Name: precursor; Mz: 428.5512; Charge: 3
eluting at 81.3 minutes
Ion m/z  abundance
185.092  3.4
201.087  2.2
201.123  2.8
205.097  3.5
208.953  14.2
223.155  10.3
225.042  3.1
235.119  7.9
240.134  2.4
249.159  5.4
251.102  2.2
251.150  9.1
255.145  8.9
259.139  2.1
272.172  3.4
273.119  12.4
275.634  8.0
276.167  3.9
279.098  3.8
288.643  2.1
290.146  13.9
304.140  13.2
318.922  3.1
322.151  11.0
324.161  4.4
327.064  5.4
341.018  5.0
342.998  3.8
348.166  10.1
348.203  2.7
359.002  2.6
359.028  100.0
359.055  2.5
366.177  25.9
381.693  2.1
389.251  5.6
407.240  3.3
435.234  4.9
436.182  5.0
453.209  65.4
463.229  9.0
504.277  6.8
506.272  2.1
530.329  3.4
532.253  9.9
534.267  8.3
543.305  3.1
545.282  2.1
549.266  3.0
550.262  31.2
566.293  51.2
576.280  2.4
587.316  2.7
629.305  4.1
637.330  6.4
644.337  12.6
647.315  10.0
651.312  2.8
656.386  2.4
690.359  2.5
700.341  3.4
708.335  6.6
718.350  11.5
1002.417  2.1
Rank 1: SPHIDPALYDR (prob. 0.99)
PTMs: none
Formula: C57H86N16O18
Monoisotopic mass: 1282.6306 Da
Mass error: +0.9 ppm
Bond coverage: 8 of 10
Species: Chlorobaculum tepidum
Observed mass: 1282.632 Da
Order taken from the database: S1-P2, D10-R11
Fragment matches: 185.092 is b2 | 223.155 is internal HI-CO | 235.119 is internal PH | 251.102 is internal YD-CO | 251.150 is internal HI | 273.119 is y2-NH3 | 275.634 is b5++ | 279.098 is internal YD | 290.146 is y2 | 304.140 is b3-H2O | 322.151 is b3 | 324.161 is b6++ | 348.203 is internal PHI | 366.177 is internal HID | 407.240 is a4 | 435.234 is b4 | 436.182 is y3-NH3 | 453.209 is y3 | 463.229 is internal PHID | 532.253 is b5-H2O | 549.266 is y4-NH3 | 550.262 is b5 | 566.293 is y4 | 629.305 is b6-H2O | 637.330 is y5 | 647.315 is b6 | 690.359 is a7 | 700.341 is b7-H2O | 718.350 is b7

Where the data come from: In terms of species, the sample is from Chlorobaculum tepidum TLS. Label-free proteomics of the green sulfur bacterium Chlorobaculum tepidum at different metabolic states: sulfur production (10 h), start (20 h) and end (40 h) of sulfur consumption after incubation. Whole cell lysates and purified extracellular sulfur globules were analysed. Experimental condition: material: whole cell lysate; time: 40 hours post incubation. Digestion was done with trypsin. The experiment used HCD for fragmentation.